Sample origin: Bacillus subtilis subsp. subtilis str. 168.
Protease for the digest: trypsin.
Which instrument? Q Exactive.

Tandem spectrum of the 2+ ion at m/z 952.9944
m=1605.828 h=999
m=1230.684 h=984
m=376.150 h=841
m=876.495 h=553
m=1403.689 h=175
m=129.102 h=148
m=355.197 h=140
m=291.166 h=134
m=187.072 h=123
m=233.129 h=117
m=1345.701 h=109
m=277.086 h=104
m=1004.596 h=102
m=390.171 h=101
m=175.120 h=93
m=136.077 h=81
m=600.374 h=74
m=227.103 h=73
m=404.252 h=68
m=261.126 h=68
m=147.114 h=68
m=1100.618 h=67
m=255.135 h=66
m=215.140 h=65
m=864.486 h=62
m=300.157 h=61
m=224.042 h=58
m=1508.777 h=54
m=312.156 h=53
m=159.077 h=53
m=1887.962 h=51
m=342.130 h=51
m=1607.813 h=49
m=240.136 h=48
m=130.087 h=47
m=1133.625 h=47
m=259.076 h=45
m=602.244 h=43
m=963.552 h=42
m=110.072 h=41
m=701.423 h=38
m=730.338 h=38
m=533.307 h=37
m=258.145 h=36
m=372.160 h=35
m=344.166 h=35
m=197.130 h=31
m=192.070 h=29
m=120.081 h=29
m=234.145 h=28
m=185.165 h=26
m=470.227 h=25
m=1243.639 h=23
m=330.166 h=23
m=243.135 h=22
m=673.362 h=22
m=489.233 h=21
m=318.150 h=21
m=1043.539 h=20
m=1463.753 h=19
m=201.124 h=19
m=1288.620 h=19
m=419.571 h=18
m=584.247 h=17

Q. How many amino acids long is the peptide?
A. Residues: 17.

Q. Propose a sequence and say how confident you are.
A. {"N[Deamidated]AIPYDPEKPFVTSGIR": "95%"}

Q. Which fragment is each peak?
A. 120.081: imm F, 136.077: imm Y, 159.077: a2+, 175.120: y1+, 187.072: b2+, 201.124: internal-VT, 227.103: internal-PE, 233.129: internal-PY-CO, 240.136: internal-EK-H2O, 258.145: internal-EK, 261.126: internal-PY, 300.157: b3+, 342.130: internal-DPE, 355.197: internal-PEK, 376.150: internal-PYD, 470.227: internal-DPEK, 489.233: internal-IPYD, 533.307: y5+, 602.244: internal-PYDPE, 673.362: y12++, 730.338: internal-PYDPEK, 876.495: y8+, 1004.596: y9+, 1133.625: y10+, 1230.684: y11+, 1345.701: y12+, 1508.777: y13+, 1605.828: y14+

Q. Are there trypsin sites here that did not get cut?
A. The peptide contains none.

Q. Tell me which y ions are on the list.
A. y1, y5, y8, y9, y10, y11, y12, y13 and y14.